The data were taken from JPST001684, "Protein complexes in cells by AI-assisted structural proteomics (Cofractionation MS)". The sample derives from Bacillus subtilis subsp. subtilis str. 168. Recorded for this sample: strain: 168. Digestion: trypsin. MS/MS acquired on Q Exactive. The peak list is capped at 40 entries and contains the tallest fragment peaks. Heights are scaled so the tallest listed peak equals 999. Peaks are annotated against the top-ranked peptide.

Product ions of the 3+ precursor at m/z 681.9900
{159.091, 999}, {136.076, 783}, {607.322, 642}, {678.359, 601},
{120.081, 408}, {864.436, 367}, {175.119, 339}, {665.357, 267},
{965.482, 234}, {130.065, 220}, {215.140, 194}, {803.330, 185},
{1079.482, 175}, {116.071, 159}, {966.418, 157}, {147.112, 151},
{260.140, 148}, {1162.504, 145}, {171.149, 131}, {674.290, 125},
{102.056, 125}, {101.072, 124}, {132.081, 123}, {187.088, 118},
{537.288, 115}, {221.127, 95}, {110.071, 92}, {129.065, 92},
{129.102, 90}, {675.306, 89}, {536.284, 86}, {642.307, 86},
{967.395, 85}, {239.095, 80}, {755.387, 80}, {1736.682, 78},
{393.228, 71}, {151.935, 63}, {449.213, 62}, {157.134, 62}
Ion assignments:
102.056  imm(E)
120.081  imm(F)
136.076  imm(Y)
159.091  imm(W)
175.119  y1
215.140  int(LT)
393.228  y3
536.284  y4
607.322  y5
674.290  b5
678.359  y6
803.330  b6
864.436  y7
965.482  y8
1079.482  b8
Proposed peptide: TRDWDEYLTWAAE(+14.02)AFR [highly likely]
Modified residues: methylation on E13; Chemical formula: C94H130N24O28; Theoretical neutral mass: 2042.9486 Da; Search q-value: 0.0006; Species: Bacillus subtilis; Order not shown by the fragments: T1-D5, Y7-L8, A14-F15